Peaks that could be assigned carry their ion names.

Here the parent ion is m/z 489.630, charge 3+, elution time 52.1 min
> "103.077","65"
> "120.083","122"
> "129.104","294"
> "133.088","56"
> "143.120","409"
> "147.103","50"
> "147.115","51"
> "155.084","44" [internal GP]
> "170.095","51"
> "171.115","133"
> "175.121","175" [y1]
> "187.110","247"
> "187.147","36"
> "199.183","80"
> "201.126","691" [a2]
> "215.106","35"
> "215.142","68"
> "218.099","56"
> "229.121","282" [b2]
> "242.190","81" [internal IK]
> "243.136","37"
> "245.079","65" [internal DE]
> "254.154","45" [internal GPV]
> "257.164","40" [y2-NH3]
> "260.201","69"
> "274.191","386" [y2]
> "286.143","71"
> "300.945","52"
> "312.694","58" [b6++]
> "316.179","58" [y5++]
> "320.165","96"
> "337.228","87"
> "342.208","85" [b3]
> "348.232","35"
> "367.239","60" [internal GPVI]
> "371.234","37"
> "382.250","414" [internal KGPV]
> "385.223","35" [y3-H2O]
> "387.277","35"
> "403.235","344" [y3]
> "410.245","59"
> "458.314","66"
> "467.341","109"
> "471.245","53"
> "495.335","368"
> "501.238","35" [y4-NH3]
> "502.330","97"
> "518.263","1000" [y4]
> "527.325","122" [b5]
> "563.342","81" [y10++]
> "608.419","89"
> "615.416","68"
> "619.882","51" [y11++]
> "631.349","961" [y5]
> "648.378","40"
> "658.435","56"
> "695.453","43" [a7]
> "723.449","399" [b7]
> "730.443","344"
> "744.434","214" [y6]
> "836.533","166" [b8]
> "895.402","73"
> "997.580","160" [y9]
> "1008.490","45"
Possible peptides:
- DIIKGPVILDEVR [firm]
Mods: none
Elemental formula: C66H115N17O20
Theoretical neutral mass: 1465.8504 Da
Matched intensity: 62%
From protein: Capsular polysaccharide biosynthesis protein CpsC (RAK27_08230, A0AAW9K8N9)
Position in protein: 80-92
Precursor neutral mass: 1465.868 Da

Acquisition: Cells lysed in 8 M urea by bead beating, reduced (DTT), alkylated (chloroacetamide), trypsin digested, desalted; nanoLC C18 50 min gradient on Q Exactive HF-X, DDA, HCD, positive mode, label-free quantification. Conditions of this sample: material: bacterial cells; medium: meat simulation medium; time: exponential growth phase. Protease: trypsin. MS2 spectra: HCD, acquired on Q Exactive HF-X.